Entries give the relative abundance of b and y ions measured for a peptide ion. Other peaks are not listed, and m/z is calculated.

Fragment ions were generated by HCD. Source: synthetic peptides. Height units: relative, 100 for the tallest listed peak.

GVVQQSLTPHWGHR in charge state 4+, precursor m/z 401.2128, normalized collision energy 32
[
157.10 [25] b2
175.12 [42] y1
256.17 [11] b3
263.80 [3] y6 3+
278.14 [2] y4 2+
312.18 [10] y2
346.67 [100] y5 2+
369.20 [49] y3
384.22 [4] b4
395.20 [99] y6 2+
445.72 [21] y7 2+
502.26 [3] y8 2+
512.28 [3] b5
545.78 [9] y9 2+
555.28 [98] y4
599.31 [3] b6
609.81 [2] y10 2+
692.34 [31] y5
789.39 [71] y6
890.44 [10] y7
1003.52 [2] y8
1090.55 [4] y9
]

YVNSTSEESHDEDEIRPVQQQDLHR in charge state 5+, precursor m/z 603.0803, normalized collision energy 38
[
175.12 [100] y1
263.14 [43] b2
312.18 [30] y2
377.18 [19] b3
425.26 [85] y3
462.74 [6] y7 2+
540.29 [46] y4
668.35 [23] y5
672.33 [33] y16 3+
695.39 [43] y11 2+
701.34 [28] y17 3+
744.35 [11] y18 3+
759.91 [29] y12 2+
787.37 [11] y19 3+
796.41 [14] y6
816.38 [36] y20 3+
817.42 [27] y13 2+
881.95 [35] y14 2+
939.46 [72] y15 2+
1007.99 [15] y16 2+
1051.50 [27] y17 2+
1120.59 [18] y9
]

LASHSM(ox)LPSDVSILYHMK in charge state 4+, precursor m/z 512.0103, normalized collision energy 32
[
147.11 [63] y1
185.13 [22] b2
278.15 [11] y2
346.18 [24] y5 2+
415.21 [53] y3
446.24 [11] y7 2+
496.25 [12] b5
528.24 [40] b10 2+
578.28 [78] y4
643.29 [51] b6
645.33 [13] y11 2+
691.36 [100] y5
756.37 [59] b7
804.44 [37] y6
891.48 [79] y7
990.54 [8] y8
1055.48 [13] b10
1105.57 [11] y9
1192.60 [10] y10
]

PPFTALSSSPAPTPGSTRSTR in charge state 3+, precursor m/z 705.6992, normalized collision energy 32
[
175.12 [14] y1
195.11 [8] b2
342.18 [14] b3
363.20 [5] y3
431.23 [14] y8 2+
443.23 [9] b4
514.27 [13] b5
530.28 [36] y10 2+
565.80 [5] y11 2+
614.33 [52] y12 2+
627.35 [12] b6
657.84 [22] y13 2+
701.36 [47] y14 2+
714.38 [7] b7
744.87 [100] y15 2+
801.41 [65] b8
801.42 [65] y16 2+
836.93 [47] y17 2+
861.45 [15] y8
887.46 [72] y18 2+
888.45 [22] b9
960.99 [56] y19 2+
962.50 [3] y9
1009.52 [64] y20 2+
1056.54 [8] b11
1059.55 [8] y10
]

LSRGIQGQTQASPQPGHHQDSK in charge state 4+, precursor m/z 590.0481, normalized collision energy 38
[
147.11 [9] y1
234.14 [44] y2
349.17 [8] y3
357.22 [9] b3
453.21 [29] y8 2+
477.23 [16] y4
527.33 [26] b5
565.77 [39] y10 2+
609.29 [23] y11 2+
614.29 [28] y5
655.39 [41] b6
712.41 [29] b7
751.35 [12] y6
840.47 [29] b8
905.42 [100] y8
1130.53 [14] y10
]

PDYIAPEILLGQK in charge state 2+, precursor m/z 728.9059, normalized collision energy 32
[
147.11 [17] y1
213.09 [90] b2
332.19 [17] y3
376.15 [100] b3
445.28 [17] y4
449.27 [8] y8 2+
489.23 [19] b4
558.36 [12] y5
560.27 [8] b5
671.45 [8] y6
897.54 [73] y8
968.58 [60] y9
1081.66 [19] y10
1244.72 [13] y11
1359.75 [9] y12
]

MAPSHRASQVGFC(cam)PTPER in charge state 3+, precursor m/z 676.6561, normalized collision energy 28
[
175.12 [5] y1
203.08 [13] b2
300.16 [3] y5 2+
380.18 [8] y6 2+
401.21 [6] y3
483.73 [8] b9 2+
502.26 [3] y4
533.27 [6] b10 2+
561.78 [7] b11 2+
599.31 [54] y5
635.31 [8] b12 2+
715.33 [8] b13 2+
759.35 [13] y6
814.38 [6] b15 2+
821.40 [13] y14 2+
864.92 [19] y15 2+
906.41 [10] y7
913.44 [100] y16 2+
948.96 [15] y17 2+
963.44 [22] y8
1062.50 [6] y9
]

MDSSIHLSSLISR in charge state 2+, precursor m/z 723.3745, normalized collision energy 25
[
175.12 [11] y1
262.15 [8] y2
375.24 [7] y3
421.14 [9] b4
456.77 [57] y8 2+
488.32 [9] y4
513.31 [11] y9 2+
534.22 [7] b5
556.82 [11] y10 2+
575.35 [10] y5
600.34 [100] y11 2+
657.85 [11] y12 2+
662.38 [48] y6
671.28 [23] b6
775.47 [45] y7
784.37 [29] b7
871.40 [8] b8
912.53 [73] y8
958.43 [5] b9
1025.61 [6] y9
1184.60 [5] b11
]

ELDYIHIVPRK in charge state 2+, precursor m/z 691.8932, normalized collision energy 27
[
147.11 [3] y1
243.13 [6] b2
358.16 [21] b3
375.24 [24] y6 2+
400.27 [48] y3
431.78 [9] y7 2+
499.34 [54] y4
513.32 [31] y8 2+
521.22 [31] b4
570.83 [25] y9 2+
612.42 [41] y5
618.84 [26] b10 2+
634.31 [12] b5
749.48 [100] y6
771.37 [28] b6
862.56 [22] y7
884.45 [22] b7
983.52 [21] b8
1025.63 [6] y8
1140.65 [12] y9
]